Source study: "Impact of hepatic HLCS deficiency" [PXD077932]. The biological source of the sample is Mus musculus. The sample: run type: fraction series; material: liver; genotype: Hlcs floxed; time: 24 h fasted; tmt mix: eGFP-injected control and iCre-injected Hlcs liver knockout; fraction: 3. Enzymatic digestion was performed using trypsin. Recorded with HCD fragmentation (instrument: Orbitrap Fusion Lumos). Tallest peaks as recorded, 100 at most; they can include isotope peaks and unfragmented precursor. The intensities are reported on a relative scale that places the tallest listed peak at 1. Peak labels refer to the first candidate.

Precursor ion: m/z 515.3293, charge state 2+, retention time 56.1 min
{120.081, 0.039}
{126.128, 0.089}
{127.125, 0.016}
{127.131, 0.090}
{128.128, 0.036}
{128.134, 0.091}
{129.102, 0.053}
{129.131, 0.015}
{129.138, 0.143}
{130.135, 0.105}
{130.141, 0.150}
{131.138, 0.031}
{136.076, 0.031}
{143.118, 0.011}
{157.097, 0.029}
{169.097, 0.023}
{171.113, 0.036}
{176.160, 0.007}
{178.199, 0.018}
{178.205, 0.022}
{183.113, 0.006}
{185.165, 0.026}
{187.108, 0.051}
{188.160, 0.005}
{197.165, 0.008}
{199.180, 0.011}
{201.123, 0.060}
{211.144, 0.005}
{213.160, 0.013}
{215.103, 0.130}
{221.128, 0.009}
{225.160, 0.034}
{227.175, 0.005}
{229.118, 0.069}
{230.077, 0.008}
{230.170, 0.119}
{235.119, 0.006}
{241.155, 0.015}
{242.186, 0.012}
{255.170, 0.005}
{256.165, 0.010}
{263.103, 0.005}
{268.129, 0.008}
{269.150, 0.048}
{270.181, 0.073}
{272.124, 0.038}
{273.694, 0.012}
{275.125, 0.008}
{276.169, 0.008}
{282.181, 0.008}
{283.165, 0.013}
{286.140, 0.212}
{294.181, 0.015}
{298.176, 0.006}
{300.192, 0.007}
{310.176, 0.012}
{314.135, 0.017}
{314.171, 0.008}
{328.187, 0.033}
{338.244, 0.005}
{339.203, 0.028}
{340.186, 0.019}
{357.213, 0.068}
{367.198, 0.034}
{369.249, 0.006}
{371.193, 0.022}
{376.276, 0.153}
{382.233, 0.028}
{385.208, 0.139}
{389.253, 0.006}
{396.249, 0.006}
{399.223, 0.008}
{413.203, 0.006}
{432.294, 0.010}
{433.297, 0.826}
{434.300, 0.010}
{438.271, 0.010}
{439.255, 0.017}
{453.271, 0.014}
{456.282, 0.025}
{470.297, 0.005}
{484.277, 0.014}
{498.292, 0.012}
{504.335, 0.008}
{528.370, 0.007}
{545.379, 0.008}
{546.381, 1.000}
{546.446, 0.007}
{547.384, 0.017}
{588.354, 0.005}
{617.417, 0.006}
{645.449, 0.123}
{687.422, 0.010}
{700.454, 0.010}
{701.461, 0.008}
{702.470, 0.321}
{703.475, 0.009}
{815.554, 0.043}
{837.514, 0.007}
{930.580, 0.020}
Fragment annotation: y1 +K[+229.1629] (376.28); y2 +G (433.30); y3 +L (546.38); y4 +V (645.45); y5 +G (702.47); y6 +L (815.55); y7 +D (930.58); b2 +VD (215.10); b3 +L (328.19); b4 +G (385.21); b5 +V (484.28); y3-H2O (528.37); b3-H2O (310.18); b4-H2O (367.20); a2 (187.11); a3 (300.19); a4 (357.21); a5 (456.28); int GV-CO (129.10); int LG-CO (143.12); int GV (157.10); int LG (171.11); int VL-CO (185.17); int DL-CO (201.12); int VL (213.16); int DL (229.12); int LGV (270.18); int DLG (286.14); tag ion (230.17); reporter (126.13); reporter (127.13); reporter (127.13); reporter (128.13); reporter (128.13); reporter (129.13); reporter (129.14); reporter (130.14); reporter (130.14); reporter (131.14); y2 isotope (434.30); y3 isotope (547.38); y5 isotope (703.48)
Peptide: VDLGVLGK[+229.1629] (99%)
Modifications: a TMT 6/10/11-plex tag on K8
Chemical formula: C44[13C]4H85N10[15N]O13
Calculated mass: 1028.6433 Da
Precursor error: +0.7 ppm
Share of listed intensity explained: 86%
Bond coverage: 7 of 7
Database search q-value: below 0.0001
From protein: Phosphoglucomutase-1 (Pgm1, Q9D0F9)
Location: 165-172
Measured neutral mass: 1028.644 Da